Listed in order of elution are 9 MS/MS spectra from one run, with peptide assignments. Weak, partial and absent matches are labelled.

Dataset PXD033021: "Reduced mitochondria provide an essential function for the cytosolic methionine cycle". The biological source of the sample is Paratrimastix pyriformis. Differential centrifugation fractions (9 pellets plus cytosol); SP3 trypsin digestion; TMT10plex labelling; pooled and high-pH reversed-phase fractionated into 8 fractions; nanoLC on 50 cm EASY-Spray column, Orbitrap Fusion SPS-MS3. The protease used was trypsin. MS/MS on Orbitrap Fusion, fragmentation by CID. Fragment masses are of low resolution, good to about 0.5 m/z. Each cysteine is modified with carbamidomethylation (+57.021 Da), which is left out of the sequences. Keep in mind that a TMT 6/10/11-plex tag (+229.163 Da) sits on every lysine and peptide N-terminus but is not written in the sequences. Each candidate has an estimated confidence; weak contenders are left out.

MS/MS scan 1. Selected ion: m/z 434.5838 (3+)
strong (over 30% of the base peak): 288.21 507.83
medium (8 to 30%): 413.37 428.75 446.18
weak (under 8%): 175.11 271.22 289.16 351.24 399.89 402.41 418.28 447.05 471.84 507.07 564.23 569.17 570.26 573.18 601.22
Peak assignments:
288.21  y2+ +LR
446.18  b2+ +SE
351.24  b4++ +VR
507.83  b7++ +PTD
447.05  b2+ iso1
First choice: SEVRPTDLR
Probability correct: 80%
Neutral mass: 1300.730 Da

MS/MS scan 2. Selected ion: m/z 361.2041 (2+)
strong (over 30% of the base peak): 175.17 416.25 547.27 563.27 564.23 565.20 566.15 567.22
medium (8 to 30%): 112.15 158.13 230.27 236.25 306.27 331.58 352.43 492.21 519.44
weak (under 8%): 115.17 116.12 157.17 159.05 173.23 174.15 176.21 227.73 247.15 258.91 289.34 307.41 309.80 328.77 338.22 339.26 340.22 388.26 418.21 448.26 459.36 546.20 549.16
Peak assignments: no assignments
First choice: no reliable match
Neutral mass: 720.394 Da

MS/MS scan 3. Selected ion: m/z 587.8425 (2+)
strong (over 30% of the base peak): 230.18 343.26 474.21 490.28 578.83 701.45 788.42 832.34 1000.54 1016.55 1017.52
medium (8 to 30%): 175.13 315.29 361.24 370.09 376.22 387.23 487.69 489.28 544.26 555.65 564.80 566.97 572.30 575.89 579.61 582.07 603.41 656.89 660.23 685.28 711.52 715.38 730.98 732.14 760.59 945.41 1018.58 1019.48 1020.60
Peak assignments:
175.13  y1+ +R
387.23  y3+ +PD
572.30  y5+ +GQ
685.28  y6+ +L
832.34  y7+ +F
343.26  b1+ +L
490.28  b2+ +F
603.41  b3+ +L
788.42  b5+ +GQ
1000.54  b7+ +PD
370.09  y3-NH3+
315.29  a1+
578.83  precursor-H2O++
First choice: LFLGQPDR
Probability correct: 90%
Elemental formula: C51[13C]4H88N13[15N]O14 | Explained intensity: 47% | Neutral mass: 1173.670 Da

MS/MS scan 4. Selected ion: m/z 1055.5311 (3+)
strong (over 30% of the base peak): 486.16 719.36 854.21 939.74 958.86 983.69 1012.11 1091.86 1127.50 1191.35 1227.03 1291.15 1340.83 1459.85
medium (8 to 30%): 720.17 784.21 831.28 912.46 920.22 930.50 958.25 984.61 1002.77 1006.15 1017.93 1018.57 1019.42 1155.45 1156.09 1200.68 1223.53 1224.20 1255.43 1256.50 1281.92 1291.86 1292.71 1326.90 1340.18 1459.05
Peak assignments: no assignments
First choice: unassigned
Neutral mass: 3163.571 Da

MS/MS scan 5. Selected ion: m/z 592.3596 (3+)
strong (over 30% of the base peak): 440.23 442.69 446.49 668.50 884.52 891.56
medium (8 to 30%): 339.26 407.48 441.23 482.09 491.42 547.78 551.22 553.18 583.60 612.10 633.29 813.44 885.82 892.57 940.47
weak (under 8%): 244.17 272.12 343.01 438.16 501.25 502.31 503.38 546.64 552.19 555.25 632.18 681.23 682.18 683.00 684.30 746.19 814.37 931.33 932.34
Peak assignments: no assignments
First choice: no peptide assigned
Neutral mass: 1774.057 Da

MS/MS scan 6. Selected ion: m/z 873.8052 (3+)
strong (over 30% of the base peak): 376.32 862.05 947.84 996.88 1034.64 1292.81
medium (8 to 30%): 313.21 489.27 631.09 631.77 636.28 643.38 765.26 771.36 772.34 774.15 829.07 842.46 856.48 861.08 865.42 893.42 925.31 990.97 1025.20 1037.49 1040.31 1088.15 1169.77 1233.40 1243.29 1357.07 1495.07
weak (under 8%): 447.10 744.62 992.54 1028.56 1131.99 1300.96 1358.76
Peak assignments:
925.31  y13++
1131.99  y17++
771.36  b5+
1358.76  b10+
842.46  a6+
772.34  b5+ iso1
First choice: QALNDVPFEDWFLAPDKR
Probability correct: 30%
Neutral mass: 2618.394 Da

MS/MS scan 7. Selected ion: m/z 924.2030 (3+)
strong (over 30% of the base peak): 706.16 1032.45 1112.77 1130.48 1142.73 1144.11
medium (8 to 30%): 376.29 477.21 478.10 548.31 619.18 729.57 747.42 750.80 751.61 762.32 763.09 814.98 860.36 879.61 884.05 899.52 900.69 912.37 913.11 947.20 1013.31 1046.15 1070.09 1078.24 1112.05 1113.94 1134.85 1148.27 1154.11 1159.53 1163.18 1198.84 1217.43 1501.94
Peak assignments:
376.29  y1+ +K
477.21  y2+ +T
548.31  y3+ +A
619.18  y4+ +A
747.42  y5+ +Q
860.36  y6+ +L
814.98  y13++
729.57  b4+
1142.73  b8+
750.80  b11++ +PNF
1112.05  b18++
947.20  b15-H2O++
899.52  b14++ or b6-H2O+
First choice: LWLSSTPQPNFPISILQAATK
Probability correct: 90%
Elemental formula: C124[13C]8H210N28[15N]2O34 | Explained intensity: 25% | Neutral mass: 2769.587 Da

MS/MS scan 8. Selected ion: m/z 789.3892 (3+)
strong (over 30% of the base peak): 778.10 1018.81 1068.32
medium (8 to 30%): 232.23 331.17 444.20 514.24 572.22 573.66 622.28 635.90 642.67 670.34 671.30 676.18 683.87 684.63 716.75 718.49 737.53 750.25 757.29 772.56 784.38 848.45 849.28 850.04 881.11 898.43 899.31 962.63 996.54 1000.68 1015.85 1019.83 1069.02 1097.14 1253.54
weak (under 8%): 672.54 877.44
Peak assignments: no assignments
First choice: none found
Neutral mass: 2365.146 Da

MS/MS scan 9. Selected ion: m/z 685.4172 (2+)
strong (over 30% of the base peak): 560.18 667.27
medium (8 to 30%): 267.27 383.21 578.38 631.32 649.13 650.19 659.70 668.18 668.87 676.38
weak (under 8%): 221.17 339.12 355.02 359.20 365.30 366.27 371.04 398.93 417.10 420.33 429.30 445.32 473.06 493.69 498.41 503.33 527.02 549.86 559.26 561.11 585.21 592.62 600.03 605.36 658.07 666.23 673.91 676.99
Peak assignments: no assignments
First choice: no reliable match
Neutral mass: 1368.820 Da